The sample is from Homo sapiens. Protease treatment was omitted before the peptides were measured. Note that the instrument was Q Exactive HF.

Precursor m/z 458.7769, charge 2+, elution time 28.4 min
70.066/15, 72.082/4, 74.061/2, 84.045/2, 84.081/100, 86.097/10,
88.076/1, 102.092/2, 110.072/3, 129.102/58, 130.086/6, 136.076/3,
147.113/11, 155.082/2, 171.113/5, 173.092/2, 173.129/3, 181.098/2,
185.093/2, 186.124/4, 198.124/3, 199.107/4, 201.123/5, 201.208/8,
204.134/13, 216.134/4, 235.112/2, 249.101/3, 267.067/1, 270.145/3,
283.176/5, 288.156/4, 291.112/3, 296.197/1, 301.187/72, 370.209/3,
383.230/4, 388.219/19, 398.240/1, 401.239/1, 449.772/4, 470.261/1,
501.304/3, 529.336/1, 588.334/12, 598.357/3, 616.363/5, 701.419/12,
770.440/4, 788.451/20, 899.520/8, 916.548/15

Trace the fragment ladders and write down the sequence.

Since the precursor at m/z 458.7769 has charge 2+, its neutral mass is 915.539 Da.

y ions in order from the C-terminus, measured from water plus a proton (19.018):
y1 147.113: +128.095 = K
y2 204.134: +57.021 = G
y3 301.187: +97.053 = P
y4 388.219: +87.032 = S
y5 501.304: +113.085 = L/I
y6 588.334: +87.030 = S
y7 701.419: +113.085 = L/I
y8 788.451: +87.032 = S
MH+ minus the last y ion: 128.10 = K

b ladder (N-terminus first), start = proton (1.007):
b2 216.134: +215.127 = a gap (could be K + S, in either order)
b ion 529.336: +313.202 = an unresolved gap
b ion 616.363: +87.027 = S
b ion 770.440: +154.077 = a gap (could be G + P, in either order)
The whole peptide (MH+ - H2O) lies 128.10 above the last b ion, matching K

KSLSLSPGK matches; calculated mass 915.539 Da. The steps do not tell L from I, so the letters chosen there are not shown by the ladders.

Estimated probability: 0.99
Marked peaks: 147.113 (y(1)+), 204.134 (y(2)+), 301.187 (y(3)+), 388.219 (y(4)+), 501.304 (y(5)+), 588.334 (y(6)+), 701.419 (y(7)+), 788.451 (y(8)+), 216.134 (b(2)+), 529.336 (b(5)+), 616.363 (b(6)+), 770.440 (b(8)+), 129.102 (y(1)-H2O+), 130.086 (y(1)-NH3+), 186.124 (y(2)-H2O+), 283.176 (y(3)-H2O+), 370.209 (y(4)-H2O+), 198.124 (b(2)-H2O+), 199.107 (b(2)-NH3+), 398.240 (b(4)-H2O+), 598.357 (b(6)-H2O+), 449.772 (precursor-H2O++), 916.548 (precursor+), 155.082 (int PG), 173.129 (int SL-CO), 185.093 (int SP), 201.123 (int SL), 270.145 (int SLS-H2O), 288.156 (int SLS), 401.239 (int SLSL), 70.066 (P immonium), 84.081 (K-NH3 immonium), 86.097 (L/I immonium)